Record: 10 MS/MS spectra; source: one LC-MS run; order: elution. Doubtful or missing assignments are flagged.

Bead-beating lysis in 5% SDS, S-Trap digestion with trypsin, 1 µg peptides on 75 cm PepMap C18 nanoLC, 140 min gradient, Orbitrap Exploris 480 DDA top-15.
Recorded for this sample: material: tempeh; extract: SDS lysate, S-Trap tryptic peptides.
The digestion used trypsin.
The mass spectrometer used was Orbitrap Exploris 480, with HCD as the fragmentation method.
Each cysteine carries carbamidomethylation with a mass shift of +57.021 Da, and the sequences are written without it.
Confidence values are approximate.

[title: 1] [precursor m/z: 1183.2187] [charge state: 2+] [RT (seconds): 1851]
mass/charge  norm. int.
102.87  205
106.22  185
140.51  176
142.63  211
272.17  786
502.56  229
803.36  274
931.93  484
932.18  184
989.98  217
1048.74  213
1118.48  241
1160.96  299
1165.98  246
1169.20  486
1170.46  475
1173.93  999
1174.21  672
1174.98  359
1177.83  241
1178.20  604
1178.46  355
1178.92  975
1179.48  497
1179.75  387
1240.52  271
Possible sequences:
* [Acetyl]-LIIRRSGLYWPKTLQLLPR [40%]
* LIIRRSGLYWPK[Acetyl]TLQLLPR [15%]
* something else [45%]
The doubt is over which residue is modified.
Annotated peaks, taking the likeliest candidate:
y_2 272.17
parent-H2O++ 1174.21

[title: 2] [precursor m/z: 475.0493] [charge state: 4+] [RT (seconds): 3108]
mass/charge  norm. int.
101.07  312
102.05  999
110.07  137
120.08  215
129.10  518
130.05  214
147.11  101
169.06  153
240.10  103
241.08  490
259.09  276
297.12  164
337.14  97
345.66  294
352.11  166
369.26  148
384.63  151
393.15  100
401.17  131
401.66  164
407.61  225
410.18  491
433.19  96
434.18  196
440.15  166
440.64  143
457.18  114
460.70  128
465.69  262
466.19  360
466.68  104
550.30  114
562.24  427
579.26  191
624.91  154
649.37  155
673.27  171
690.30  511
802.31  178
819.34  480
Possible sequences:
* RLVLSKNKPLVVQFQK [70%]
* something else [30%]
Annotated peaks:
y_1 147.11
y_4 550.30
y_5 649.37
b_3 369.26
b_11++ 624.91
y_1-H2O 129.10
imm Q 101.07
imm F 120.08

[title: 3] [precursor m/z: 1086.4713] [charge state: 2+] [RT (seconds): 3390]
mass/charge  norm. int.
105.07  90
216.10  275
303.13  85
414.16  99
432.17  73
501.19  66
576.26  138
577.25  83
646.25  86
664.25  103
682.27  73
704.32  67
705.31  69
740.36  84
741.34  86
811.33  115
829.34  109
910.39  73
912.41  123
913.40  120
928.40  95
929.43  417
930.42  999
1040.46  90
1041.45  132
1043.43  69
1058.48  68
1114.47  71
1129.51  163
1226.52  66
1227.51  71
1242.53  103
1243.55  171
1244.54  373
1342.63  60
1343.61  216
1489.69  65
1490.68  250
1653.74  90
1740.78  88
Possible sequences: none found

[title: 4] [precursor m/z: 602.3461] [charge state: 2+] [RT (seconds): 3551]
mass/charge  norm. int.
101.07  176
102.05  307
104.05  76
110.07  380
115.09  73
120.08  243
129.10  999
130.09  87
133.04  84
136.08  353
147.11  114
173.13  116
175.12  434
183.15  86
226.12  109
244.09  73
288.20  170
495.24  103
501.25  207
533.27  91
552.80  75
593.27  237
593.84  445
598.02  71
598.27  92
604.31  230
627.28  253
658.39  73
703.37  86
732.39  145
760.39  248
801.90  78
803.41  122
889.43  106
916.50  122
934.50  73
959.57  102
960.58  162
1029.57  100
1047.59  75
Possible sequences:
* RIFEGEALLR [90%]
Annotated peaks:
y_1 175.12
y_2 288.20
y_6 658.39
y_8 934.50
y_9 1047.59
b_7 803.41
b_8 916.50
b_9 1029.57
parent-NH3++ 593.84
imm E 102.05
imm F 120.08

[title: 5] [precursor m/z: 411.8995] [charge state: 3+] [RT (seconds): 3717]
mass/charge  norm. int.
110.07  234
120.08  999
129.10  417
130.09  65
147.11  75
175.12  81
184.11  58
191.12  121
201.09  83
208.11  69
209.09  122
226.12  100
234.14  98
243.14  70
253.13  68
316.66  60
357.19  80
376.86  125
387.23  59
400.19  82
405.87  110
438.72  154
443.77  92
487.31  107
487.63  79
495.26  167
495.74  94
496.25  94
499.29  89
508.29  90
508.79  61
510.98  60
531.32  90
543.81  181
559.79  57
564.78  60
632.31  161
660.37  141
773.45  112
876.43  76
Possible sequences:
* FAELVTK[Acetyl]IDR [45%]
* something else [55%]
Annotated peaks:
y_1 175.12
y_6 773.45
y_6++ 387.23
y_7++ 443.77
y_8++ 508.29
y_9++ 543.81
y_8-H2O++ 499.29
a_2 191.12
imm F 120.08
Likely co-fragmented peptide: NKNPFHFNSK [z=3] - y_1 147.11, y_2 234.14, b_2 243.14, b_3 357.19, y_4 495.26, y_5 632.31, y_7 876.43

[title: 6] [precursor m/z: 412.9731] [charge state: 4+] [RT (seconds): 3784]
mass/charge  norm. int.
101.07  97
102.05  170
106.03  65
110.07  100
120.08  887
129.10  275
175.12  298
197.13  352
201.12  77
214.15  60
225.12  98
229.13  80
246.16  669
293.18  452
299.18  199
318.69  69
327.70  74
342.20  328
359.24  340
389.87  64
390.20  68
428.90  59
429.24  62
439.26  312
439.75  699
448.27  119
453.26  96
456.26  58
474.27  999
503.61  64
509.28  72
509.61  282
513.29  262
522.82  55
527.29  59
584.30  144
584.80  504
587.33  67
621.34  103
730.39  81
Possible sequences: no confident match

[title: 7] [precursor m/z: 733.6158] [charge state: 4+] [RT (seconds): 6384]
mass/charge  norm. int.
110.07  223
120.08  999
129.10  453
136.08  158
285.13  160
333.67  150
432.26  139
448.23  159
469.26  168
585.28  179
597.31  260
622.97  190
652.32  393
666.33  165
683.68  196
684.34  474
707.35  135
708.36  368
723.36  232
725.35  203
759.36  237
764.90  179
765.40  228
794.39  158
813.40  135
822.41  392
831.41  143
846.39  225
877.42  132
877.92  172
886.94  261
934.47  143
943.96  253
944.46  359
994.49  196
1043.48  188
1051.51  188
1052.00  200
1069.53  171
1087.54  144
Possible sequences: no confident match
A peptide near this m/z would explain some peaks: HFLAQSFNTNEDIAEKLQSPDDERK [z=4] - b_2 285.13, y_3 432.26, b_4 469.26, b_5 597.31, b_6 684.34, y_6 759.36, b_7 831.41, y_7 846.39, y_9 1087.54

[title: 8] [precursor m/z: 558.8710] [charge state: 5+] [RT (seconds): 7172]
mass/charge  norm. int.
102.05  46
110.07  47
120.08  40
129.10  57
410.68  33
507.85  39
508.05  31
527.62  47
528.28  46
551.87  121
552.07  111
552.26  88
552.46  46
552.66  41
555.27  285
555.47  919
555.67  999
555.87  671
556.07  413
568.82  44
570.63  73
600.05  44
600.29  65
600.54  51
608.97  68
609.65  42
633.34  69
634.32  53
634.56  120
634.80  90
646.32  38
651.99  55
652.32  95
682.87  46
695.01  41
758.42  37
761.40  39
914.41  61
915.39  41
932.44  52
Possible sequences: no peptide assigned

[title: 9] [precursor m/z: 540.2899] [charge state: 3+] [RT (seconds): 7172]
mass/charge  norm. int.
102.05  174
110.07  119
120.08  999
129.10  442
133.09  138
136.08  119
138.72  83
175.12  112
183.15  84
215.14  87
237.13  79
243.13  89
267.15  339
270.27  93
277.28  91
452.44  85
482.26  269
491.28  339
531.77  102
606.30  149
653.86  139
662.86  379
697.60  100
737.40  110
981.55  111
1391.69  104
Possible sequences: no confident match

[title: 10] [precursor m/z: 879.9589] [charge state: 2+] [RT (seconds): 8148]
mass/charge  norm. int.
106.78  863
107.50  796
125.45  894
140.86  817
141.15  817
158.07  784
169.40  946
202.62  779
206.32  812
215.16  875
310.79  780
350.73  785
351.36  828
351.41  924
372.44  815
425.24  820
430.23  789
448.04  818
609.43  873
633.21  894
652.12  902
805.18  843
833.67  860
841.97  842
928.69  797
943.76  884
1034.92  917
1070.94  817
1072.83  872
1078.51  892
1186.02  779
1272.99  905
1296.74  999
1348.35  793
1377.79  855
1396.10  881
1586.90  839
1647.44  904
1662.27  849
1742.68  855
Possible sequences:
* TNTKCLSTTAFKKMK [40%]
* IAELSCGTAPVEVREK [10%]
* something else [50%]
The fragments do not clearly separate these candidates.
Annotated peaks, taking the likeliest candidate:
b_10 1078.51